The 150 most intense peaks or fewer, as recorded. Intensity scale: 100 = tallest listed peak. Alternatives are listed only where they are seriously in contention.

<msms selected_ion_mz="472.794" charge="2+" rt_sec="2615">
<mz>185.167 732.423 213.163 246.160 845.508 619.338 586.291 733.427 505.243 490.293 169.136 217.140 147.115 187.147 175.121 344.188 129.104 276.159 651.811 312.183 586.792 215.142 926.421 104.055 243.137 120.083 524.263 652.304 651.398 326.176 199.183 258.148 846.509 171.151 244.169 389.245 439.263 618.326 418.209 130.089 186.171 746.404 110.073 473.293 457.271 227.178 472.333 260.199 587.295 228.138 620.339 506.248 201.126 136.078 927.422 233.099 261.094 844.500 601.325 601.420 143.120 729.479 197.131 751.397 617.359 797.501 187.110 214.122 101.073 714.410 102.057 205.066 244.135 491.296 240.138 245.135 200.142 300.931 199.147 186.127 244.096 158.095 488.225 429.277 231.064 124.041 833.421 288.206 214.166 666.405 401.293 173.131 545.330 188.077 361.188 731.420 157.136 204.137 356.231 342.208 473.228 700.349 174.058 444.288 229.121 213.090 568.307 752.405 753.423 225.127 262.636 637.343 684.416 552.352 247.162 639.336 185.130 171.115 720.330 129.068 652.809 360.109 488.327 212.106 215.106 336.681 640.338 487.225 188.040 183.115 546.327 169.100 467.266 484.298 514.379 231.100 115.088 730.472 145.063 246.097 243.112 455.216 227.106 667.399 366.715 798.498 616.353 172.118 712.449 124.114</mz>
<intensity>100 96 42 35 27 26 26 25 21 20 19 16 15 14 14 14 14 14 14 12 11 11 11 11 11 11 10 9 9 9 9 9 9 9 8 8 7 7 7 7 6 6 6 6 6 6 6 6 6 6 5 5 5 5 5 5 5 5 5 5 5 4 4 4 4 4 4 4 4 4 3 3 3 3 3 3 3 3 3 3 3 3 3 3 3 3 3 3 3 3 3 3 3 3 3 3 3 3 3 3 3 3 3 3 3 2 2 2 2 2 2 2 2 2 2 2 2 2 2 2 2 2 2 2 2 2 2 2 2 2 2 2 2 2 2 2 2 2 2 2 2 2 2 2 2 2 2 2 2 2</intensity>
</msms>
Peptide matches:
- VLLETIEK: 0.99
Mods: none
Chemical formula: C43H77N9O14
Calculated mass: 943.5590 Da
Explained intensity: 49%
Neutral mass: 943.573 Da
Matched peaks: 185.167 [a2]; 732.423 [y6]; 213.163 [b2]; 845.508 [y7]; 619.338 [y5]; 733.427 [y6 M+1]; 490.293 [y4]; 147.115 [y1]; 187.147 [int(TI-CO)]; 344.188 [int(LET)]; 129.104 [y1-H2O]; 276.159 [y2]; 215.142 [int(TI)]; 243.137 [int(LE)]; 326.176 [int(LET-H2O)]; 199.183 [int(LL-CO)]; 258.148 [y2-H2O]; 846.509 [y7 M+1]; 389.245 [y3]; 130.089 [y1-NH3]; 186.171 [a2 M+1]; 457.271 [int(LLET)]; 227.178 [int(LL)]; 620.339 [y5 M+1]; 601.325 [y5-H2O]; 197.131 [int(TI-H2O)]; 714.410 [y6-H2O]; 102.057 [imm E]; 491.296 [y4 M+1]; 214.166 [b2 M+1]; 473.228 [int(ETIE)]; 213.090 [int(ET-H2O)]; 225.127 [int(LE-H2O)]; 231.100 [int(ET)]; 366.715 [y6^2]

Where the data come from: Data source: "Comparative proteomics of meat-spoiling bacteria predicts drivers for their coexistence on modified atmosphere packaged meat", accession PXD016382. Experimental condition: material: bacterial cells; medium: meat simulation medium; time: exponential growth phase. Protease: trypsin. Acquisition details: instrument Q Exactive HF-X, fragmentation HCD.